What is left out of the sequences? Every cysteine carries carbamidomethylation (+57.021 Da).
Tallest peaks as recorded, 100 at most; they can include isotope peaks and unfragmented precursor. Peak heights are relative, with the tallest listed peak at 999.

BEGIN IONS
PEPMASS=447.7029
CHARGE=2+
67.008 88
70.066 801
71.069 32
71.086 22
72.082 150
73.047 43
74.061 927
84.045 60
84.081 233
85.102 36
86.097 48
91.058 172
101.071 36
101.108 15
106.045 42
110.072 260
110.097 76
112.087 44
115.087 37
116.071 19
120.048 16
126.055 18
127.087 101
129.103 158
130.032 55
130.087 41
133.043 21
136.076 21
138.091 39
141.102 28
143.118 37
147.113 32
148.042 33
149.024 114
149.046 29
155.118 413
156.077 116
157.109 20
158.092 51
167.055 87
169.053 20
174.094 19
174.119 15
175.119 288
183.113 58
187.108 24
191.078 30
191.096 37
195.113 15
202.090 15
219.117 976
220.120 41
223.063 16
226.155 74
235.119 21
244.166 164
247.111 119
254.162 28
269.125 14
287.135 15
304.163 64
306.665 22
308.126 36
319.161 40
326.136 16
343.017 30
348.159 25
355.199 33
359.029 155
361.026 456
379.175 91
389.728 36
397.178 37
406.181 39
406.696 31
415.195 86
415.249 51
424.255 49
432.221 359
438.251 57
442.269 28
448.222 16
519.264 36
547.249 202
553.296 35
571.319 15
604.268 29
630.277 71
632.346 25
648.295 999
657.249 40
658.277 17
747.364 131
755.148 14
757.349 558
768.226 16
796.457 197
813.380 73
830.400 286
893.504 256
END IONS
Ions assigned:
175.119,y1
304.163,y2
432.221,y3
547.249,y4
648.295,y5
747.364,y6
247.111,b2
348.159,b3
157.109,y1-H2O
158.092,y1-NH3
287.135,y2-NH3
415.195,y3-NH3
183.113,b2-CH4SO
120.048,a1
219.117,a2
72.082,V immonium
74.061,T immonium
84.045,E-H2O immonium
101.071,Q immonium
112.087,R-NH3 immonium
220.120,a2 iso1
Putative peptide: M(ox)VTDQER, 99%
Modified residues: oxidation on M1
Chemical formula: C34H59N11O15S
Intensity explained: 41%
Bond coverage: 6 of 6
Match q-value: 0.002
Source protein: Chaperonin GroEL (groL2, A0ABY3Z609)
Location: 202-208
Precursor neutral mass: 893.391 Da
Specificity: one end was not made by the enzyme
Order not shown by the fragments: none

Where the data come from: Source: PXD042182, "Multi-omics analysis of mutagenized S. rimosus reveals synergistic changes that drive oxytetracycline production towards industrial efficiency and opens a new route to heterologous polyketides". Sample from Streptomyces rimosus subsp. rimosus. Digested with trypsin. Mass spectrometer used: Q Exactive HF. These are deconvoluted peaks, so an ion of higher charge, the precursor included, can appear at its 1+ m/z.